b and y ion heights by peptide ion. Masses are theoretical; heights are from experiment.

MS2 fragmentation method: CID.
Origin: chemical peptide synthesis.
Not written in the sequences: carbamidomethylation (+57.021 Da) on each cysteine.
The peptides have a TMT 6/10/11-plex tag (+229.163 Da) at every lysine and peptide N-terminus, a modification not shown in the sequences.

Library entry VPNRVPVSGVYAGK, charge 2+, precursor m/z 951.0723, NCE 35
329.239	27	b1
376.276	21	y1
433.297	22	y2
504.334	21	y3
505.298	9	y8^2
540.334	3	b3
568.343	2	b9^2
603.358	3	y10^2
617.877	6	b10^2
667.398	34	y4
681.409	5	y11^2
696.435	26	b4
699.409	9	b11^2
734.927	6	b12^2
738.430	3	y12^2
763.438	6	b13^2
766.466	5	y5
786.957	100	y13^2
795.504	16	b5
823.488	16	y6
892.557	9	b6
910.520	33	y7
991.625	11	b7
1009.588	5	y8
1078.657	8	b8
1106.641	83	y9
1135.678	6	b9
1205.709	24	y10
1234.747	15	b10
1361.810	3	y11
1397.810	17	b11
1468.847	17	b12
1475.853	2	y12
1525.869	13	b13
1572.906	58	y13

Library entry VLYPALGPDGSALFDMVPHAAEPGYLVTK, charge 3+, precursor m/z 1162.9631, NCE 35
329.239	1	b1
376.276	5	y1
442.323	18	b2
455.284	1	y6^2
477.323	8	y2
503.810	2	y7^2
568.332	3	y8^2
576.392	7	y3
603.850	2	y9^2
605.386	43	b3
689.476	10	y4
702.439	4	b4
707.898	2	y11^2
756.425	42	y12^2
773.476	25	b5
805.959	3	y13^2
852.539	4	y5
871.479	9	y14^2
886.560	51	b6
909.561	7	y6
928.993	2	y15^2
943.581	23	b7
1002.527	5	y16^2
1006.613	100	y7
1059.069	4	y17^2
1094.587	5	y18^2
1105.579	8	b19^2
1135.656	28	y8
1141.098	47	b20^2
1166.614	5	y20^2
1176.617	6	b21^2
1206.693	26	y9
1212.683	3	b10
1241.138	38	b22^2
1272.654	8	y22^2
1277.730	23	y10
1289.664	2	b23^2
1299.715	5	b11
1301.165	8	y23^2
1357.707	4	y24^2
1370.752	7	b12
1393.225	4	y25^2
1399.707	2	b25^2
1414.789	9	y11
1441.752	45	y26^2
1483.836	6	b13
1505.783	10	b27^2
1511.842	80	y12
1523.283	4	y27^2
1556.307	4	b28^2
1579.825	9	y28^2
1610.910	2	y13
1630.904	5	b14
1741.951	3	y14
1745.931	10	b15
1856.978	2	y15
1876.972	7	b16
1976.040	26	b17

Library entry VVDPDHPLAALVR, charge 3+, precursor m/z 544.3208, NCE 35
175.119	2	y1
329.239	28	b1
370.245	28	y7^2
387.271	2	y3
428.307	26	b2
438.774	48	y8^2
446.740	39	b6^2
458.309	6	y4
495.266	2	b7^2
496.288	4	y9^2
529.346	22	y5
543.334	2	b3
551.808	1	b8^2
587.327	3	b9^2
622.845	2	b10^2
642.430	10	y6
679.388	4	b11^2
728.922	4	b12^2
739.482	100	y7
755.414	24	b5
876.541	3	y8
892.473	10	b6

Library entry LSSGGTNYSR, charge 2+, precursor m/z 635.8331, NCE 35
262.151	5	y2
343.254	36	b1
425.214	7	y3
430.286	19	b2
464.710	2	y9^2
517.318	19	b3
539.257	14	y4
574.340	31	b4
697.326	7	y6
732.409	21	b6
754.348	21	y7
841.380	31	y8
846.452	57	b7
928.412	100	y9
1009.515	26	b8
1096.547	29	b9

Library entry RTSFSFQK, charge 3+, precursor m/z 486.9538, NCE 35
188.642	1	y1^2
244.163	7	b2^2
252.671	4	y2^2
287.679	3	b3^2
326.205	2	y3^2
361.213	4	b4^2
369.721	2	y4^2
376.276	36	y1
386.271	2	b1
404.729	10	b5^2
443.255	5	y5^2
478.264	18	b6^2
504.334	34	y2
542.293	11	b7^2
651.403	100	y3
721.419	3	b4
738.435	6	y4
808.451	2	b5
885.503	1	y5
955.520	2	b6
972.535	2	y6
1083.578	1	b7

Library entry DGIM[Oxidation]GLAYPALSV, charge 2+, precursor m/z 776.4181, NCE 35
318.202	2	y3
345.197	2	b1
486.292	50	y5
515.303	3	b3
649.356	43	y6
662.338	2	b4
719.360	11	b5
720.393	12	y7
832.444	17	b6
833.477	8	y8
890.498	2	y9
903.481	59	b7
1066.544	100	b8
1234.634	8	b10
1347.718	2	b11

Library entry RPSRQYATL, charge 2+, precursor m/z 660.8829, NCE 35
233.150	2	y2
363.732	8	b4^2
386.271	36	b1
419.725	7	y7^2
427.762	9	b5^2
468.251	1	y8^2
483.324	1	b2
509.293	12	b6^2
544.812	14	b7^2
570.356	2	b3
595.309	79	y5
726.457	11	b4
751.410	3	y6
838.442	2	y7
935.495	100	y8

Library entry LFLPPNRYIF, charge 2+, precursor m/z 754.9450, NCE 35
343.254	6	b1
490.323	14	b2
534.332	7	b7^2
583.821	1	y9^2
598.335	3	y4
603.407	18	b3
615.863	11	b8^2
672.406	13	b9^2
700.460	100	b4
809.430	2	y6
906.483	27	y7
1019.567	6	y8
1166.636	9	y9

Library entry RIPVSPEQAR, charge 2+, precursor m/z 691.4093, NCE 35
246.156	3	y2
344.175	51	y6^2
374.215	46	y3
386.271	70	b1
440.284	3	b6^2
442.235	2	y8^2
498.777	3	y9^2
499.355	22	b2
503.257	3	y4
504.806	19	b7^2
568.835	33	b8^2
596.408	3	b3
600.310	16	y5
604.353	44	b9^2
695.477	5	b4
782.509	10	b5
786.410	5	y7
879.561	2	b6
883.463	100	y8
996.547	95	y9
1008.604	67	b7
1136.662	10	b8
1207.700	38	b9

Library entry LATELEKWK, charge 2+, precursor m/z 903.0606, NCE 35
343.254	35	b1
376.276	41	y1
414.291	35	b2
515.339	25	b3
524.831	4	y4^2
562.355	61	y2
581.373	19	y5^2
622.387	21	b7^2
644.382	75	b4
645.895	22	y6^2
696.419	20	y7^2
715.426	18	b8^2
731.937	42	y8^2
757.466	44	b5
886.508	50	b6
919.613	100	y3
1048.656	55	y4
1161.740	71	y5
1243.766	62	b7
1290.782	32	y6
1391.830	51	y7
1429.846	37	b8
1462.867	64	y8

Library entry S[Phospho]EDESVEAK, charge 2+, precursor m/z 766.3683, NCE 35
376.276	31	y1
397.169	12	b1
446.253	8	y6^2
447.313	72	y2
526.211	5	b2
568.288	2	y8^2
576.355	45	y3
641.238	65	b3
675.424	22	y4
770.281	4	b4
857.313	4	b5
891.498	100	y6
956.381	5	b6
1006.525	28	y7
1085.424	28	b7
1135.568	26	y8
1156.461	13	b8